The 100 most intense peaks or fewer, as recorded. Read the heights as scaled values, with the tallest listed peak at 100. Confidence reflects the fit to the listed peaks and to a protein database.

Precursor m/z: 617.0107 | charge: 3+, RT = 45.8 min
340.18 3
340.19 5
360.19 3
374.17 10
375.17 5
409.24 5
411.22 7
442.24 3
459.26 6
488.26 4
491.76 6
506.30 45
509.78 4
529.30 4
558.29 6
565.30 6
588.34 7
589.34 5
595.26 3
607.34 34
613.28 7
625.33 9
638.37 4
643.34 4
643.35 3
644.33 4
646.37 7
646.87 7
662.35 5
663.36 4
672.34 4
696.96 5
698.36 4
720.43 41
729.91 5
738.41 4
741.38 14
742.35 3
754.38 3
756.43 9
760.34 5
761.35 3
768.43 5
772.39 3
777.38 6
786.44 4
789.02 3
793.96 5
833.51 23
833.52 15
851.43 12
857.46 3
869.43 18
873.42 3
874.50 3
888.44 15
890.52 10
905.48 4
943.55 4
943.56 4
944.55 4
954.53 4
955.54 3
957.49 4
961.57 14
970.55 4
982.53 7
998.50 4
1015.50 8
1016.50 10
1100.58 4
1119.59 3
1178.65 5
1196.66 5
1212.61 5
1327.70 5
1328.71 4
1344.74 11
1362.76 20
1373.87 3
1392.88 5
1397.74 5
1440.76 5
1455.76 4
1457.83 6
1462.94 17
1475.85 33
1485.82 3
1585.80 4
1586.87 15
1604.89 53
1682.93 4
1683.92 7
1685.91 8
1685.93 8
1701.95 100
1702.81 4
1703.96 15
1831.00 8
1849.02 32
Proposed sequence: FPELASDKQLLTPYVK 99%
Elemental formula: C87H137N19O25
Calculated mass: 1848.0033 Da
Error: +3.8 ppm
Explained intensity: 54%
Bond coverage: 12 of 15
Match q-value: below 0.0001
Precursor neutral mass: 1848.010 Da
Residues the ladder does not order: S6-D7, Y14-K16
Peak identities:
y15	1701.95
y14	1604.89
y4	506.30
y6	720.43
y5	607.34
y13	1475.85
y12	1362.76
b8	888.44
y14-H2O	1586.87
y7	833.52
y8	961.57
y12-H2O	1344.74
b3	374.17
b9	1016.50
y15-H2O	1683.92
internal PELA	411.22
y11++	646.37
b5	558.29
y13-H2O	1457.83
b10++	565.30
b7	760.34
y3	409.24
internal PEL	340.19
b13	1440.76
y13-NH3++	729.91
b3 isotope	375.17
y8-H2O	943.56
b9-H2O	998.50
internal PYV	360.19
b7 isotope	761.35
b7-H2O	742.35

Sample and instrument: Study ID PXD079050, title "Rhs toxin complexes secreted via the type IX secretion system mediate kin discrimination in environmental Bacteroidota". organism=Chryseobacterium nematophagum. Sample conditions: material: culture supernatant (secreted proteins); genotype: wild type; time: overnight culture; extract: TCA precipitation. The protein sample was treated with trypsin for digestion. Instrument of acquisition: timsTOF HT.